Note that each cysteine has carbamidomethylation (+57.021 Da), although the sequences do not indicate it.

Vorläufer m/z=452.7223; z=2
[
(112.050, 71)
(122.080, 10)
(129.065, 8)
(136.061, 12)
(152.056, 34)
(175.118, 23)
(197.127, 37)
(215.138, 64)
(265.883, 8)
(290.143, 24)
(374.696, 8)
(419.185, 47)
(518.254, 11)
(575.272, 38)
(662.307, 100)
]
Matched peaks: 175.118 -> y(1), 215.138 -> a(2), 290.143 -> y(2), 419.185 -> y(3), 518.254 -> y(4), 575.272 -> y(5), 662.307 -> y(6)
Best candidate: EISGVEDR
Assignment confidence: 99%
Modified residues: none; Formula: C36H61N11O16; Monoisotopic mass: 903.4298 Da; Precursor mass error: +0.3 ppm; Matched intensity: 62%; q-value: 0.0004; Protein match: Chromosomal replication initiator protein DnaA (dnaA, Q9KVX6); Protein's organism: Vibrio cholerae; Residues the ladder does not order: E1-I2

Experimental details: The sample was prepared from Vibrio cholerae O1 biovar El Tor str. N16961. Sample conditions: material: cell lysate immunoprecipitate; genotype: wild type with empty vector control; treatment: anti-FLAG pull-down; medium: LB; time: mid-log phase. The proteins were cleaved with trypsin. Spectra from Q Exactive Plus, fragmentation method HCD.